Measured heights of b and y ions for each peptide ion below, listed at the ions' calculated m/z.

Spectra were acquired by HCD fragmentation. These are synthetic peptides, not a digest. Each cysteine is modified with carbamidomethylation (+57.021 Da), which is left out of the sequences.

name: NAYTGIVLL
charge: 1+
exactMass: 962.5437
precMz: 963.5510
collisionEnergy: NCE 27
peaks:
186.087: 50 "b2"
245.186: 40 "y2"
344.254: 40 "y3"
349.151: 230 "b3"
450.198: 210 "b4"
507.220: 360 "b5"
514.360: 20 "y5"
615.408: 100 "y6"
620.304: 999 "b6"
719.372: 959 "b7"
778.471: 50 "y7"
832.456: 360 "b8"
//

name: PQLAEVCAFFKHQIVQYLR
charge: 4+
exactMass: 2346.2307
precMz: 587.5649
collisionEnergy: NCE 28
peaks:
175.119: 180 "y1"
226.119: 519 "b2"
288.203: 20 "y2"
339.203: 190 "b3"
410.240: 140 "b4"
451.266: 340 "y3"
460.272: 30 "y7(2+)"
493.614: 110 "y11(3+)"
517.293: 50 "y12(3+)"
519.594: 350 "b13(3+)"
528.801: 260 "y8(2+)"
539.282: 609 "b5"
557.289: 170 "b14(3+)"
570.636: 220 "y13(3+)"
579.325: 809 "y4"
590.312: 90 "b15(3+)"
592.849: 150 "y9(2+)"
603.659: 60 "y14(3+)"
638.351: 420 "b6"
666.383: 390 "y10(2+)"
670.352: 190 "y16(3+)"
678.393: 799 "y5"
708.047: 330 "y17(3+)"
714.858: 100 "b12(2+)"
739.917: 749 "y11(2+)"
750.733: 90 "y18(3+)"
775.436: 999 "y12(2+)"
778.888: 190 "b13(2+)"
791.477: 200 "y6"
798.381: 120 "b7"
835.430: 50 "b14(2+)"
855.451: 679 "y13(2+)"
869.419: 100 "b8"
904.985: 160 "y14(2+)"
919.536: 130 "y7"
969.506: 140 "y15(2+)"
1005.025: 110 "y16(2+)"
1056.595: 180 "y8"
//

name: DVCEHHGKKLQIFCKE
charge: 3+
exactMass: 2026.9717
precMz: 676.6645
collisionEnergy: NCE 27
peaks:
148.060: 558 "y1"
215.103: 244 "b2"
276.155: 395 "y2"
375.133: 174 "b3"
436.186: 314 "y3"
482.209: 128 "b8(2+)"
504.176: 46 "b4"
533.292: 244 "y8(2+)"
546.256: 453 "b9(2+)"
583.254: 314 "y4"
597.339: 46 "y9(2+)"
602.798: 732 "b10(2+)"
625.850: 383 "y10(2+)"
641.235: 197 "b5"
666.828: 337 "b11(2+)"
694.379: 453 "y11(2+)"
696.339: 279 "y5"
723.370: 441 "b12(2+)"
762.909: 407 "y12(2+)"
778.294: 197 "b6"
796.904: 581 "b13(2+)"
824.397: 256 "y6"
827.430: 302 "y13(2+)"
835.315: 70 "b7"
876.919: 848 "b14(2+)"
907.445: 999 "y14(2+)"
937.481: 186 "y7"
940.967: 302 "b15(2+)"
963.410: 139 "b8"
//

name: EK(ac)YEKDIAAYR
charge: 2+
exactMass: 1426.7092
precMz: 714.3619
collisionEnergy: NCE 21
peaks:
175.119: 220 "y1"
300.155: 639 "b2"
338.182: 80 "y2"
409.219: 90 "y3"
463.219: 230 "b3"
480.257: 340 "y4"
564.788: 380 "y9(2+)"
592.261: 220 "b4"
593.341: 769 "y5"
649.841: 919 "y10(2+)"
708.367: 589 "y6"
720.356: 70 "b5"
835.383: 529 "b6"
836.462: 509 "y7"
948.467: 200 "b7"
965.505: 450 "y8"
1019.504: 80 "b8"
1128.568: 999 "y9"
1253.605: 80 "b10"
//

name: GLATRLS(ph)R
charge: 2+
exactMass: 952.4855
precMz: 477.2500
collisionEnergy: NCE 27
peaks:
171.113: 999 "b2"
175.119: 809 "y1"
242.150: 460 "b3"
342.117: 140 "y2"
392.197: 190 "y6(2+)"
499.299: 509 "b5"
611.302: 150 "y4"
612.383: 260 "b6"
712.350: 300 "y5"
783.387: 699 "y6"
//

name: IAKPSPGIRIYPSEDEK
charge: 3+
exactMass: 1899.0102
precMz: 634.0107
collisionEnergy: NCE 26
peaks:
147.113: 20 "y1"
185.128: 30 "b2"
276.155: 80 "y2"
313.223: 20 "b3"
702.362: 50 "y12(2+)"
704.310: 10 "y6"
745.878: 30 "y13(2+)"
794.404: 999 "y14(2+)"
812.938: 80 "b15(2+)"
858.452: 90 "y15(2+)"
877.460: 20 "b16(2+)"
893.970: 40 "y16(2+)"
//

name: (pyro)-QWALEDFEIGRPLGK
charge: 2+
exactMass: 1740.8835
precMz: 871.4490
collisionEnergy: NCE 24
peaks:
147.113: 90 "y1"
204.134: 190 "y2"
298.119: 70 "b2"
369.156: 709 "b3"
414.271: 609 "y4"
482.240: 739 "b4"
508.798: 200 "y9(2+)"
566.311: 90 "y10(2+)"
570.372: 120 "y5"
611.282: 420 "b5"
627.394: 999 "y6"
630.833: 290 "y11(2+)"
687.375: 360 "y12(2+)"
722.893: 350 "y13(2+)"
726.309: 340 "b6"
740.478: 609 "y7"
869.520: 529 "y8"
873.378: 200 "b7"
1002.420: 200 "b8"
1016.589: 589 "y9"
1131.616: 609 "y10"
1260.658: 430 "y11"
1328.627: 410 "b11"
1538.764: 90 "b13"
//

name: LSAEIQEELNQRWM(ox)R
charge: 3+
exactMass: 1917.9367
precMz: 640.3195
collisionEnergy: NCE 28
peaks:
175.119: 30 "y1"
201.123: 250 "b2"
272.160: 30 "b3"
401.203: 190 "b4"
453.722: 20 "y6(2+)"
510.264: 50 "y7(2+)"
514.287: 30 "b5"
574.785: 100 "y8(2+)"
639.306: 260 "y9(2+)"
703.336: 719 "y10(2+)"
759.878: 709 "y11(2+)"
792.393: 170 "y5"
824.399: 460 "y12(2+)"
859.918: 999 "y13(2+)"
903.434: 929 "y14(2+)"
//

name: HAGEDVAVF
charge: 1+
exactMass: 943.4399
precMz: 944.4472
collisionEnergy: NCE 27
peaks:
209.103: 170 "b2"
395.167: 130 "b4"
510.194: 340 "b5"
609.263: 559 "b6"
680.300: 829 "b7"
779.368: 999 "b8"
//

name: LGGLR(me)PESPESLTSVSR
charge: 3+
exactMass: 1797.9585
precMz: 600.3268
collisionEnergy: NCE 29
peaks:
171.113: 80 "b2"
175.119: 20 "y1"
228.134: 30 "b3"
262.151: 50 "y2"
275.153: 40 "y5(2+)"
361.219: 100 "y3"
412.735: 80 "b8(2+)"
448.251: 420 "y4"
461.261: 110 "b9(2+)"
488.259: 330 "y9(2+)"
511.335: 80 "b5"
525.783: 170 "b10(2+)"
531.775: 20 "y10(2+)"
549.299: 999 "y5"
569.299: 240 "b11(2+)"
625.841: 70 "b12(2+)"
644.823: 20 "y12(2+)"
662.383: 280 "y6"
676.364: 60 "b13(2+)"
729.881: 70 "y13(2+)"
737.430: 140 "b7"
749.415: 639 "y7"
786.423: 40 "y14(2+)"
814.934: 410 "y15(2+)"
824.462: 629 "b8"
843.444: 999 "y16(2+)"
878.458: 180 "y8"
975.511: 100 "y9"
1050.558: 210 "b10"
1062.543: 20 "y10"
1137.590: 220 "b11"
1250.674: 50 "b12"
//

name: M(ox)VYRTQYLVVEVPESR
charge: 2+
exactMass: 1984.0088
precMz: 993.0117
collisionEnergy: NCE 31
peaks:
175.119: 400 "y1"
262.151: 999 "y2"
488.246: 400 "y4"
536.268: 133 "b8(2+)"
587.315: 799 "y5"
716.357: 133 "y6"
815.426: 200 "y7"
914.494: 200 "y8"
919.494: 200 "y15(2+)"
1027.578: 200 "y9"
1170.598: 67 "b9"
1190.642: 200 "y10"
1318.700: 133 "y11"
1398.709: 200 "b11"
1419.748: 200 "y12"
1497.777: 67 "b12"
1723.872: 67 "b14"
//

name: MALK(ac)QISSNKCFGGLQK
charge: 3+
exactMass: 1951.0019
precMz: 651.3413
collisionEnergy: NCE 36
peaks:
147.113: 759 "y1"
203.085: 999 "b2"
275.171: 260 "y2"
316.169: 230 "b3"
388.255: 100 "y3"
445.277: 120 "y4"
469.250: 100 "y8(2+)"
486.274: 260 "b4"
502.298: 529 "y5"
613.303: 340 "y11(2+)"
614.333: 80 "b5"
649.367: 430 "y6"
669.845: 260 "y12(2+)"
725.863: 100 "b12(2+)"
733.875: 130 "y13(2+)"
809.397: 749 "y7"
818.927: 430 "y14(2+)"
875.469: 90 "y15(2+)"
937.492: 130 "y8"
1051.535: 220 "y9"
1138.567: 340 "y10"
1225.599: 809 "y11"
1338.683: 410 "y12"
//

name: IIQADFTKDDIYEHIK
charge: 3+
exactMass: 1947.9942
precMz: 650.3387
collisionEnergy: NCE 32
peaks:
147.113: 189 "y1"
227.175: 603 "b2"
260.197: 283 "y2"
345.184: 57 "y5(2+)"
355.234: 189 "b3"
397.256: 452 "y3"
526.298: 226 "y4"
580.801: 113 "y9(2+)"
631.325: 226 "y10(2+)"
689.362: 452 "y5"
704.859: 339 "y11(2+)"
762.372: 396 "y12(2+)"
797.891: 886 "y13(2+)"
802.446: 245 "y6"
845.410: 94 "b14(2+)"
861.920: 999 "y14(2+)"
901.952: 19 "b15(2+)"
917.473: 189 "y7"
918.462: 584 "y15(2+)"
1032.500: 471 "y8"
1147.563: 57 "b10"
1160.595: 264 "y9"
1261.642: 189 "y10"
1408.711: 94 "y11"
1523.738: 75 "y12"
1594.775: 57 "y13"
//